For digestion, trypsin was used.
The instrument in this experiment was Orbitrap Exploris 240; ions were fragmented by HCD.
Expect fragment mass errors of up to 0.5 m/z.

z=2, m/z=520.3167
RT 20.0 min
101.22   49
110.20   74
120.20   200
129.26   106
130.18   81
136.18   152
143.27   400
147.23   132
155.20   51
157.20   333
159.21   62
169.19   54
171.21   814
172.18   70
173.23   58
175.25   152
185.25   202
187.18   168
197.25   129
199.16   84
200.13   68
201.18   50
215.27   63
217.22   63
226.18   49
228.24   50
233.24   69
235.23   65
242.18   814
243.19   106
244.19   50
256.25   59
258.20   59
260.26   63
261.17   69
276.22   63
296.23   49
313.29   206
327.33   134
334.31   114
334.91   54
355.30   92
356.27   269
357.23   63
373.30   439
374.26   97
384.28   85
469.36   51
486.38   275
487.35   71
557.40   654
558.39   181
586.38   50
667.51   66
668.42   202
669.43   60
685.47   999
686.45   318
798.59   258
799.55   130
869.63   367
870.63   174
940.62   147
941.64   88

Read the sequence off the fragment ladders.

For the precursor at m/z 520.3167 in charge state 2+, the neutral mass is 1038.619 Da.

y ions in order from the C-terminus, measured from water plus a proton (19.018):
y1 175.25: +156.23 = R
y2 276.22: +100.97 = T
y3 373.30: +97.08 = P
y4 486.38: +113.08 = L/I
y5 557.40: +71.02 = A
y6 685.47: +128.07 = K/Q
y7 798.59: +113.12 = L/I
y8 869.63: +71.04 = A
y9 940.62: +70.99 = A
Going from the last y ion to the whole peptide (MH+): 99.01 = V

b series | from N-terminus | start H+ (1.007):
b2 171.21: +170.20 = possibly A + V, or G + L/I
b3 242.18: +70.97 = A
b4 355.30: +113.12 = L/I

The matched peptide reads VAAIQALPTR and has a calculated mass of 1038.619 Da. The mass differences alone cannot distinguish L from I or K from Q.

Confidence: confident
Fragment matches:
a2	143.27
y1-H2O	157.20
b2	171.21
y1	175.25
b3	242.18
y2-H2O	258.20
y2	276.22
a4	327.33
b4	355.30
y3-NH3	356.27
y3-NH3 isotope	357.23
y3	373.30
y3 isotope	374.26
y4-NH3	469.36
y4	486.38
y4 isotope	487.35
y5	557.40
y5 isotope	558.39
y6-NH3	668.42
y6-NH3 isotope	669.43
y6	685.47
y6 isotope	686.45
y7	798.59
y7 isotope	799.55
y8	869.63
y8 isotope	870.63
y9	940.62
y9 isotope	941.64